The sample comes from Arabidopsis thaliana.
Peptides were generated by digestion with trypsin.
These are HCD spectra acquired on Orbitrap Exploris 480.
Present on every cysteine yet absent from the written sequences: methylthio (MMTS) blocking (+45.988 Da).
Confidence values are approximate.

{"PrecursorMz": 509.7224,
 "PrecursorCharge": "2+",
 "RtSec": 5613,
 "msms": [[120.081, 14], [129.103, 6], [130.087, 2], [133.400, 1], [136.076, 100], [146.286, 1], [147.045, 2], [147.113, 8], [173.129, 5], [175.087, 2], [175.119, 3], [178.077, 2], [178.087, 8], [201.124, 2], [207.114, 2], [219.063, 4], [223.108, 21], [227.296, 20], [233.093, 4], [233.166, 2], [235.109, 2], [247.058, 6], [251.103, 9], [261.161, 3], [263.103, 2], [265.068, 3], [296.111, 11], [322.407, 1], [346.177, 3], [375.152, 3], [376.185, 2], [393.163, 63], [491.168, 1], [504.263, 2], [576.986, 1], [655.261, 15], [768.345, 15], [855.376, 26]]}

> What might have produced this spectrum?
  YSLFDPCK | 99%

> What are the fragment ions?
120.08: immonium F | 129.10: y1-18 | 130.09: y1-17 | 136.08: immonium Y | 147.11: y1 | 173.13: internal-SL-28 | 201.12: internal-SL | 219.06: internal-PC-28 | 223.11: a2 | 233.09: b2-18 | 233.17: internal-LF-28 | 235.11: internal-FD-28 | 247.06: internal-PC | 251.10: b2 | 261.16: internal-LF | 263.10: internal-FD | 296.11: y2 | 346.18: b3-18 | 375.15: y3-18 | 376.19: internal-LFD | 393.16: y3 | 491.17: y4-17 | 655.26: y5 | 768.35: y6 | 855.38: y7

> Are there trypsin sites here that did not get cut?
Count: 0.

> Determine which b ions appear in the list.
b2.